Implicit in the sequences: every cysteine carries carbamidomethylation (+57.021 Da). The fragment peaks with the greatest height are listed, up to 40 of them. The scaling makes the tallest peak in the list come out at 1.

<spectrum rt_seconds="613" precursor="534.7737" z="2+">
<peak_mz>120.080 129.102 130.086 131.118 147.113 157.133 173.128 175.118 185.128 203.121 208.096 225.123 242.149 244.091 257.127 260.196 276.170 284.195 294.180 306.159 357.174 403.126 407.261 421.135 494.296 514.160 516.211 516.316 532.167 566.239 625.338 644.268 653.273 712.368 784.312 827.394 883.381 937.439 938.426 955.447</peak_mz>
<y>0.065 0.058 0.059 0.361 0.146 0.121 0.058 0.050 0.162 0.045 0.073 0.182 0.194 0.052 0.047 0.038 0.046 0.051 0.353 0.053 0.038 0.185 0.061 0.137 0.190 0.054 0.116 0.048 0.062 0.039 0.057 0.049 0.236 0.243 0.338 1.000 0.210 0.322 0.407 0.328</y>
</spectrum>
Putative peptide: LQDSMSIFK
How sure: confident, 99%
Also possible: none found
Mods: none | Monoisotopic mass: 1067.5321 Da | Intensity explained: 63% | Cleavages seen: 8 of 8 | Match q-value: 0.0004 | Measured neutral mass: 1067.533 Da | Stretches of unproven order: none
Assignments: 120.080 -> imm(F); 129.102 -> y1-18; 130.086 -> y1-17; 147.113 -> y1; 225.123 -> b2-17; 242.149 -> b2; 244.091 -> internal-QD; 276.170 -> y2-18; 294.180 -> y2; 357.174 -> b3; 407.261 -> y3; 421.135 -> internal-DSMS; 494.296 -> y4; 625.338 -> y5; 644.268 -> b6-18; 712.368 -> y6; 827.394 -> y7; 937.439 -> y8-18; 938.426 -> y8-17; 955.447 -> y8

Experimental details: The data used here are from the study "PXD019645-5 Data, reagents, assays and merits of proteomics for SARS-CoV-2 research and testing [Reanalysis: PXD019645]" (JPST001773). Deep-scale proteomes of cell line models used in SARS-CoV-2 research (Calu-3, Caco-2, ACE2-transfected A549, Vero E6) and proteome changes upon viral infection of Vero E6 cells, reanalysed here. Protease: trypsin. Mass spectrometer used: Orbitrap Fusion Lumos.